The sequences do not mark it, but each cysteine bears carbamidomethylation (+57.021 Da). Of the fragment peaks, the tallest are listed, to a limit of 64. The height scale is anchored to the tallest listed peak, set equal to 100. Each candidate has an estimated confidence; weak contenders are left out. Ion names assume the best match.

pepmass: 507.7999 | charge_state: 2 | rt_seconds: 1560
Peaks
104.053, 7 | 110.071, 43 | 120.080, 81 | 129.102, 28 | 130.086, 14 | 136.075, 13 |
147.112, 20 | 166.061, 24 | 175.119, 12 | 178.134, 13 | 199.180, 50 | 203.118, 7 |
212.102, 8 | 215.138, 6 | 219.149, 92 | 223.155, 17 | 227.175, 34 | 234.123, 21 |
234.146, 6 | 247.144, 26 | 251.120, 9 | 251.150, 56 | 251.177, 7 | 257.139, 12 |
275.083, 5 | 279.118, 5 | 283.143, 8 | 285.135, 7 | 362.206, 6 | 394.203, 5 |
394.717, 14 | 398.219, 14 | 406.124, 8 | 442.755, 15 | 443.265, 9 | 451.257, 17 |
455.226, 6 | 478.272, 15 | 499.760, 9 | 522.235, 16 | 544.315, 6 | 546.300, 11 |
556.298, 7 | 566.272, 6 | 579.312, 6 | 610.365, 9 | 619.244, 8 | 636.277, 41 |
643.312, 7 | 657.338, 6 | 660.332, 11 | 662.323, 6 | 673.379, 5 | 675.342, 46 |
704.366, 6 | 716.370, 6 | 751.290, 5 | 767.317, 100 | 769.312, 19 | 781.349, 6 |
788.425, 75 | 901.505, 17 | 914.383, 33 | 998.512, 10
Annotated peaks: 788.425 (y(6)+), 199.180 (a(2)+), 675.342 (y(5)+), 227.175 (b(2)+), 129.102 (y(1)-H2O+), 147.112 (y(1)+), 451.257 (y(7)++), 901.505 (y(7)+), 394.717 (y(6)++), 130.086 (y(1)-NH3+), 546.300 (y(4)+), 657.338 (y(5)-H2O+)
Best hit: ILIEENRK
Estimated probability: 99%
Elemental formula: C44H79N13O14; Calculated mass: 1013.5869 Da; Mass error: -1.7 ppm; Matched intensity: 27%; Protein: Multifunctional procollagen lysine hydroxylase and glycosyltransferase LH3 (PLOD3, O60568); Residues: 405-412; Taxon: Homo sapiens; Neutral mass: 1013.585 Da; Order taken from the database: E5-R7
Probably co-isolated: VFMNCQSK, 2+, precursor 507.23. Ions: 234.146 (y(2)+), 247.144 (b(2)+), 362.206 (y(3)+), 522.235 (y(4)+), 636.277 (y(5)+), 767.317 (y(6)+), 914.383 (y(7)+)

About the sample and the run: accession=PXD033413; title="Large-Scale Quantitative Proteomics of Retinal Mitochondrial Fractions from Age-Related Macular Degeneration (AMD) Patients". Organism of origin: Homo sapiens. Sample conditions: material: retinal pigment epithelium, organelle-enriched fraction; clinical group: no AMD (Minnesota Grading System stage 1). Digest: trypsin. Instrument = Orbitrap Fusion Lumos.